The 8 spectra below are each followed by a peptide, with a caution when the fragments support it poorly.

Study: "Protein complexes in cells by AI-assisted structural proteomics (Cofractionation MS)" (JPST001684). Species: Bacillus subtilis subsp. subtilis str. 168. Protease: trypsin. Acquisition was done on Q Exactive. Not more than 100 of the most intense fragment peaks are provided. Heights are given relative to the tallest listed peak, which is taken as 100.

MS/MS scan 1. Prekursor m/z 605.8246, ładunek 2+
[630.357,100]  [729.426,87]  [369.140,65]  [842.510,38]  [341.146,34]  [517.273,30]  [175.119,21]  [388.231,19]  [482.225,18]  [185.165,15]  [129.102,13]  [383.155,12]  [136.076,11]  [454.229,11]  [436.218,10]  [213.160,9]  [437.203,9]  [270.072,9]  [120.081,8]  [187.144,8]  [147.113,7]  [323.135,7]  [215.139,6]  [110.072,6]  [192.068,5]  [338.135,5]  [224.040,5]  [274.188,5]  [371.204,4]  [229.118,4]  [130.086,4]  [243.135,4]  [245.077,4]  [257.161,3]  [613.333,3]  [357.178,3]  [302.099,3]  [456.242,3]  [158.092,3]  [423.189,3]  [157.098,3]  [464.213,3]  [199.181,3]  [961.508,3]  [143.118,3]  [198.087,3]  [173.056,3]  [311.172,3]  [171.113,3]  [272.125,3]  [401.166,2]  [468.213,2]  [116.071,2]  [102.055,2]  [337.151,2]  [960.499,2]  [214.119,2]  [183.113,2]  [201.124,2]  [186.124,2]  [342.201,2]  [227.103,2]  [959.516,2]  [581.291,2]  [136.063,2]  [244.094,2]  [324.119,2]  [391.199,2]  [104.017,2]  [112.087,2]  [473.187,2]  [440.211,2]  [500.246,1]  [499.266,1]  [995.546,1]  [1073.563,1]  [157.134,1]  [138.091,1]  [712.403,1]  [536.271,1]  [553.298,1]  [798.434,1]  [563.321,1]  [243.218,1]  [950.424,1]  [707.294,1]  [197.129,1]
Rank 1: DGD[-18.0106]VLVLENVR
How sure: 85%
Runners-up: D[-18.0106]GDVLVLENVR - 5%
The fragments leave the site open.
Calculated monoisotopic mass: 1209.6354 Da
Ion assignments under the best match: 175.119 y1, 274.188 y2, 388.231 y3, 517.273 y4, 630.357 y5, 729.426 y6, 842.510 y7, 173.056 b2, 270.072 b3, 369.140 b4, 482.225 b5, 581.291 b6, 158.092 y1-17, 257.161 y2-17, 371.204 y3-17, 499.266 y4-18, 500.246 y4-17, 613.333 y5-17, 712.403 y6-17, 464.213 b5-18, 341.146 a4, 454.229 a5, 553.298 a6, 185.165 int(VL-28), 186.124 int(NV-28), 213.160 int(VL), 214.119 int(NV), 215.139 int(LE-28), 243.135 int(LE), 244.094 int(EN), 342.201 int(VLE), 357.178 int(LEN), 456.242 int(VLEN), 102.055 Imm-E, 112.087 Imm-R-17

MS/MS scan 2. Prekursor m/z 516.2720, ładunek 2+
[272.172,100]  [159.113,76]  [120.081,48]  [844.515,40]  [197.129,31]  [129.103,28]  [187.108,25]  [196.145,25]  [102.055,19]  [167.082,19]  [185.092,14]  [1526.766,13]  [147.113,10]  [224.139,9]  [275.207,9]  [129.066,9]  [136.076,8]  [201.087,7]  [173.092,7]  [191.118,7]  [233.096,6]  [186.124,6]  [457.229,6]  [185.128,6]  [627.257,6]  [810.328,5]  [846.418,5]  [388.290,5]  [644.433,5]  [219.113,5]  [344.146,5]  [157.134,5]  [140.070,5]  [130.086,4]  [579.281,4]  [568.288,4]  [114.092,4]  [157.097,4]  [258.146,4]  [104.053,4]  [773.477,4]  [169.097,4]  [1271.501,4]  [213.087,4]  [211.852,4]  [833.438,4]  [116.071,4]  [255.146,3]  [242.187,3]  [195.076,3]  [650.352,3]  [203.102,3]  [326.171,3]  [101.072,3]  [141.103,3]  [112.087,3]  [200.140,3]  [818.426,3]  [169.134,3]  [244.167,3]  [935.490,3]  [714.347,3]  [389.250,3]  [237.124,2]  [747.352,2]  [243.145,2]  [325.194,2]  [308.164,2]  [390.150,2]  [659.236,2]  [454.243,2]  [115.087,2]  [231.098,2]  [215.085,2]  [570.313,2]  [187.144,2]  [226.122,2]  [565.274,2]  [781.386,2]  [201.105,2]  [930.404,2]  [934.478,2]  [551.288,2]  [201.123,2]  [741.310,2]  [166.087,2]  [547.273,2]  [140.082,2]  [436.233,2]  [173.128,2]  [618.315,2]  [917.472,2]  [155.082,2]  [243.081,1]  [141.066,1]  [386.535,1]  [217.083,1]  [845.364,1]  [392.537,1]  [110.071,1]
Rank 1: IAVEAGVDEK via the M+1 peak
How sure: 80%
Ion assignments: 147.113 y1, 547.273 y5, 618.315 y6, 747.352 y7, 846.418 y8, 185.128 b2, 129.103 y1-18, 130.086 y1-17, 258.146 y2-18, 157.134 a2, 102.055 Imm-E

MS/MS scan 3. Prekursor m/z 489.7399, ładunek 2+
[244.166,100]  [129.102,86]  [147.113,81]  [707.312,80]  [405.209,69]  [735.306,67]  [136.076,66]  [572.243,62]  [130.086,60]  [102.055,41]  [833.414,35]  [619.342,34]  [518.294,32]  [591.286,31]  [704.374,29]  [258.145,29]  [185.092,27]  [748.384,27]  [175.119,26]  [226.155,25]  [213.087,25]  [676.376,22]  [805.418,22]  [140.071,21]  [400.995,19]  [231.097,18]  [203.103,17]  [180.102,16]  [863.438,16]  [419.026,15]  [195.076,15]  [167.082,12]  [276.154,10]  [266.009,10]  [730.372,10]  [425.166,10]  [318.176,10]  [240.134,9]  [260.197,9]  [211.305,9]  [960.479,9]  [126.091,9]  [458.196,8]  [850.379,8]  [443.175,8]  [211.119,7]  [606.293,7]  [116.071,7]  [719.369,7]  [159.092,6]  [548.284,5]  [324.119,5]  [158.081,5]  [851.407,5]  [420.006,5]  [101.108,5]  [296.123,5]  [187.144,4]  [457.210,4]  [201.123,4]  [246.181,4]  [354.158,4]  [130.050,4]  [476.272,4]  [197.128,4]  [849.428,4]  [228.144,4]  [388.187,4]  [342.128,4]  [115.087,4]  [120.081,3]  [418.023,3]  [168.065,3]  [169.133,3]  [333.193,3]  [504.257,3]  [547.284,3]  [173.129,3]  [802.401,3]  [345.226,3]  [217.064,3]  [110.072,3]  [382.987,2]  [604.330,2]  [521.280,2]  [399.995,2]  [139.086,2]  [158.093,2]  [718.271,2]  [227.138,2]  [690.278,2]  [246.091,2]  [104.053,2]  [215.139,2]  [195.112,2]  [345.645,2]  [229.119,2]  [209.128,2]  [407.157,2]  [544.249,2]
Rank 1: ETETLSE[+14.0157]R
How sure: 90%
Calculated monoisotopic mass: 977.4666 Da
Ion assignments: 175.119 y1, 318.176 y2, 405.209 y3, 518.294 y4, 619.342 y5, 748.384 y6, 849.428 y7, 231.097 b2, 158.093 y1-17, 388.187 y3-17, 730.372 y6-18, 213.087 b2-18, 342.128 b3-18, 443.175 b4-18, 102.055 a1, 203.103 a2

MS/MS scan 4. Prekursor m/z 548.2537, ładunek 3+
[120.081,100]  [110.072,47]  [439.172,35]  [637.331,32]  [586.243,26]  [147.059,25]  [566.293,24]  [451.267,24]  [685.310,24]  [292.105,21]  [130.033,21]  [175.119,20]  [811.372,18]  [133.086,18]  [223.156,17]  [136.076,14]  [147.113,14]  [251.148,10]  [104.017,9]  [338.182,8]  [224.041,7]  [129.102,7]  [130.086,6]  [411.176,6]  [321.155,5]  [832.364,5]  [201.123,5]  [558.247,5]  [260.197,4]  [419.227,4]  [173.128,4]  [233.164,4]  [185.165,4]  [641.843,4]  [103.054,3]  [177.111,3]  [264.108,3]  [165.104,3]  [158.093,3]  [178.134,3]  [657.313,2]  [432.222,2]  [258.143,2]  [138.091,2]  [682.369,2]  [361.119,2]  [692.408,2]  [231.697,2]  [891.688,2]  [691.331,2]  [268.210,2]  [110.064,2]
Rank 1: N[-17.0265]GHFFVFC[+71.0371]ADLYR
How sure: 40%
Ion assignments: 175.119 y1, 338.182 y2, 451.267 y3, 566.293 y4, 637.331 y5, 811.372 y6, 292.105 b3, 439.172 b4, 586.243 b5, 685.310 b6, 158.093 y1-17, 321.155 y2-17, 264.108 a3, 411.176 a4, 558.247 a5, 657.313 a6, 361.119 int(C[+71.0371]AD), 110.072 Imm-H, 120.081 Imm-F, 136.076 Imm-Y

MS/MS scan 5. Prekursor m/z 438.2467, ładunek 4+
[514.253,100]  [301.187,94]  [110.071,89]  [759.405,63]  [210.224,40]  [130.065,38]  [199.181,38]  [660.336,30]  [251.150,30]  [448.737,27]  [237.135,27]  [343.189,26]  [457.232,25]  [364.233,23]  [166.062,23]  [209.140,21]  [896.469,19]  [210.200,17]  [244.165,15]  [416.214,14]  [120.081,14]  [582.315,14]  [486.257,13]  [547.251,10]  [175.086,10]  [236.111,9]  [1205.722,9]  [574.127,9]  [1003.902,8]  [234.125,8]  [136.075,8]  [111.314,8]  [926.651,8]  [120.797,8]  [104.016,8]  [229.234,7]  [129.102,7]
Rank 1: RWNGLIIHVLMDGPK via the M+1 peak
How sure: 99%
Calculated monoisotopic mass: 1747.9556 Da
Ion assignments: 244.165 y2, 301.187 y3, 416.214 y4, 547.251 y5, 660.336 y6, 759.405 y7, 896.469 y8, 448.737 y8(2+), 343.189 b2, 457.232 b3, 514.253 b4, 129.102 y1-18, 486.257 a4, 209.140 int(HV-28), 237.135 int(HV), 251.150 int(IH), 364.233 int(IIH), 110.071 Imm-H

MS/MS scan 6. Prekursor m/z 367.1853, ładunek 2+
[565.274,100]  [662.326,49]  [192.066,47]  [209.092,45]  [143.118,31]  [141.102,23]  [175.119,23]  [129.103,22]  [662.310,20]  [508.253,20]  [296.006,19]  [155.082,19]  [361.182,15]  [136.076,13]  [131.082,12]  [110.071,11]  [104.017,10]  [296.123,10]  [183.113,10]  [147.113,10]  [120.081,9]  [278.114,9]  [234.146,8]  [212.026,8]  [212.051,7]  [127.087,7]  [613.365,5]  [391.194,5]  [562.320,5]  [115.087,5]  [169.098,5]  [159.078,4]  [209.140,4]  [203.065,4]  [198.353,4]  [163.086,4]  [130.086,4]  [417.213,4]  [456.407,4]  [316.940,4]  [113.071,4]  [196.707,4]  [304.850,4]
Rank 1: unidentified

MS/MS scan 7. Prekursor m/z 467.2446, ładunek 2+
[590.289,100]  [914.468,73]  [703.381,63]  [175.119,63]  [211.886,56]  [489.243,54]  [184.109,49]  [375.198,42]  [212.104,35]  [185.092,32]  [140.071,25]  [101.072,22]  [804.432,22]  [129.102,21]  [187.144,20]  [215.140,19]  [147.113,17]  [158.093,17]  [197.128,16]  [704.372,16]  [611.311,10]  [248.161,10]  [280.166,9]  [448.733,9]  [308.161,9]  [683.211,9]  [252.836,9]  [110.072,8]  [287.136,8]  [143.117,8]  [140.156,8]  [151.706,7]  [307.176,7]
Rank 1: QTLTNAER via the M+1 peak
How sure: 99%
Calculated monoisotopic mass: 931.4723 Da
Ion assignments: 175.119 y1, 375.198 y3, 489.243 y4, 590.289 y5, 703.381 y6, 804.432 y7, 158.093 y1-17, 287.136 y2-17, 212.104 b2-18, 611.311 b6-18, 101.072 a1, 187.144 int(TL-28), 197.128 int(TL-18), 215.140 int(TL)

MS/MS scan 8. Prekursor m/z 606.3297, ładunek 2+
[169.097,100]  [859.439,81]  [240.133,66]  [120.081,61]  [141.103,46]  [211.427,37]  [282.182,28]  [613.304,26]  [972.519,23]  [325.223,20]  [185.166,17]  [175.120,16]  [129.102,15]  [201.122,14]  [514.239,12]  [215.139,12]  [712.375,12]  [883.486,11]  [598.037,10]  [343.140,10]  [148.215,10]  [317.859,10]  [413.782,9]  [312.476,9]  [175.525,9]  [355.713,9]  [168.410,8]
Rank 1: APAIFVVQN[-17.0265]NR
How sure: 30%
Runners-up: APAIFVVQNN[-17.0265]R - 30%; APAIFVVQ[-17.0265]NNR - 10%
The fragments leave the site open.
Ion assignments under the best match: 175.120 y1, 514.239 y4, 613.304 y5, 712.375 y6, 859.439 y7, 972.519 y8, 169.097 b2, 240.133 b3, 141.103 a2, 282.182 int(PAI), 120.081 Imm-F